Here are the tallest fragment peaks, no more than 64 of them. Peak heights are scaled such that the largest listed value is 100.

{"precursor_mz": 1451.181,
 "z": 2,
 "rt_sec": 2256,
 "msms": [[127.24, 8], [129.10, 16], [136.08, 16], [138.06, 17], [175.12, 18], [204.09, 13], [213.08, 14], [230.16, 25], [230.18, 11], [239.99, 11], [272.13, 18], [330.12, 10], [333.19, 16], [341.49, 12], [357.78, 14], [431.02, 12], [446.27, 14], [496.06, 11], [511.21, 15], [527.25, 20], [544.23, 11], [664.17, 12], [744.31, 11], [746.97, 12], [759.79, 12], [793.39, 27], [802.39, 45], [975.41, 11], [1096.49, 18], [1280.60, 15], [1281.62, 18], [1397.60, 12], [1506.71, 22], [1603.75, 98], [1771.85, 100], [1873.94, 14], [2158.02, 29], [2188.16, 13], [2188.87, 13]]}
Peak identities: 175.12 (y1) | 272.13 (b3) | 333.19 (y3) | 446.27 (y4) | 511.21 (b6-H2O) | 744.31 (b9) | 793.39 (y7) | 802.39 (y15 2+) | 1096.49 (y10) | 1280.60 (y12) | 1506.71 (y14) | 1603.75 (y15) | 1771.85 (y17) | 2158.02 (y21)
Best candidate: AEAEAGAGSPTSTPAPPEALSSEMSELSAR (90%)
Explained intensity: 57%; Backbone bonds with an ion: 11 of 29; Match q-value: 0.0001; Organism: Homo sapiens; Order not shown by the fragments: A1-A3, E4-S9, P10-T13, P14-A15, P17-E18, A19-L20, S21-E23, M24-E26, S28-A29

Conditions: The sample was taken from Homo sapiens. Experimental condition: strain: MDA-MB-468; material: cell lysate; extract: anti-Flag immunopurification, on-bead digest. The protease used was trypsin. Fragmentation: HCD; instrument: Q Exactive Plus.